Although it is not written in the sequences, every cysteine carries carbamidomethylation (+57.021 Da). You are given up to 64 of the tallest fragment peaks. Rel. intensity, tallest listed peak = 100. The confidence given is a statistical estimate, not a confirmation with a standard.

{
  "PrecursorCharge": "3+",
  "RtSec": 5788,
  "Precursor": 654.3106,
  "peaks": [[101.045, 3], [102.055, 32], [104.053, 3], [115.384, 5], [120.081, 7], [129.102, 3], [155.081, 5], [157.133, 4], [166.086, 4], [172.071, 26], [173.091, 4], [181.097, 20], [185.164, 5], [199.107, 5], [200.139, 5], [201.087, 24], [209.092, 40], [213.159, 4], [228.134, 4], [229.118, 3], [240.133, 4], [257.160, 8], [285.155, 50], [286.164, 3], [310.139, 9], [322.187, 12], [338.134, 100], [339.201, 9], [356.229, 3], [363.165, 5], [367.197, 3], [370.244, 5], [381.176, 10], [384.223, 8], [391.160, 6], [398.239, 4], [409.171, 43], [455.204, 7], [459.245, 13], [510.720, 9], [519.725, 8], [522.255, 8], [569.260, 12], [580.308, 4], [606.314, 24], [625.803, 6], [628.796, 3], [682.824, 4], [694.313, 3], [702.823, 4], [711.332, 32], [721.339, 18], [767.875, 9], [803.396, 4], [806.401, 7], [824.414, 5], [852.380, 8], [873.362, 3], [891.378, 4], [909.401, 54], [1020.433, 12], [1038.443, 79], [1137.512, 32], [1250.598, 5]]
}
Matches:
  EPEALGNLVEGMDFHRF (99%)
Modifications: none
Elemental formula: C87H129N23O27S
Calculated mass: 1959.9149 Da
Precursor mass error: -2.5 ppm
Share of listed intensity explained: 86%
Backbone bonds with an ion: 13 of 16
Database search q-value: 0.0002
Neutral mass: 1959.910 Da
Residues the ladder does not order: E1-E3, L5-G6
Ions assigned: a1 102.055; M immonium 104.053; F immonium 120.081; y1 166.086; int GN 172.071; int EA-CO 173.091; int LV-CO 185.164; a2 199.107; int NL-CO 200.139; int EA 201.087; b2-H2O 209.092; int LV 213.159; int NL 228.134; int VE 229.118; int LGN 285.155; y2 322.187; b3-H2O 338.134; int GNLV 384.223; int LGNL 398.239; b4-H2O 409.171; y7 2+ 455.204; y3 459.245; y8-H2O 2+ 510.720; y8 2+ 519.725; b5-H2O 522.255; y9 2+ 569.260; y4 606.314; y10 2+ 625.803; y11 2+ 682.824; y12-NH3 2+ 702.823; b7 711.332; y5 721.339; y13 2+ 767.875; y14 2+ 803.396; b8-H2O 806.401; b8 824.414; y6 852.380; y7 909.401; y8-H2O 1020.433; y8 1038.443; y9 1137.512; y10 1250.598

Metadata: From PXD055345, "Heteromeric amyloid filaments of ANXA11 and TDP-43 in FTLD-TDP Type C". The sample was prepared from Homo sapiens. Recorded for this sample: material: prefrontal cortex, sarkosyl-insoluble filament extract; clinical group: FTLD-TDP type C; extract: sarkosyl-insoluble, chymotrypsin digest; fraction: 1. For digestion, chymotrypsin was used. MS2 spectra: HCD, acquired on Q Exactive Plus.